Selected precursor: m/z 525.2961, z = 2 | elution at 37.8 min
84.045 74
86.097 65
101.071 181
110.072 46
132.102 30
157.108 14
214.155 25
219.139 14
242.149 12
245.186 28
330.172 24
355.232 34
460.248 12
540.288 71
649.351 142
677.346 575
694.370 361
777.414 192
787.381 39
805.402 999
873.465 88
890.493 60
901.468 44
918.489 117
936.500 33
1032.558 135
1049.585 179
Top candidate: RPQASHQLL
Est. probability: 99%
Elemental formula: C45H76N16O13
Mass error: -0.1 ppm
Explained intensity: 81%
Protein: Uroporphyrinogen decarboxylase (UROD, P06132)
Residues: 184-192
Organism: Homo sapiens
Residues the ladder does not order: R1-S5
Labelled peaks: 132.102 = y1, 245.186 = y2, 540.288 = b5, 677.346 = b6, 805.402 = b7, 918.489 = b8, 355.232 = y3-18, 330.172 = b6-18^2, 901.468 = b8-17, 649.351 = a6, 777.414 = a7, 890.493 = a8, 1049.585 = precursor, 214.155 = int(QL-28), 242.149 = int(QL), 84.045 = Q-17 immonium, 86.097 = L/I immonium, 101.071 = Q immonium, 110.072 = H immonium

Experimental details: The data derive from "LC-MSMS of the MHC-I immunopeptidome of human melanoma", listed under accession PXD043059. Sample organism: Homo sapiens. Sample details: extract: MHC class I immunoprecipitated peptides. The workflow contained no protease digestion step. The mass spectrometer used for acquisition was orbitrap.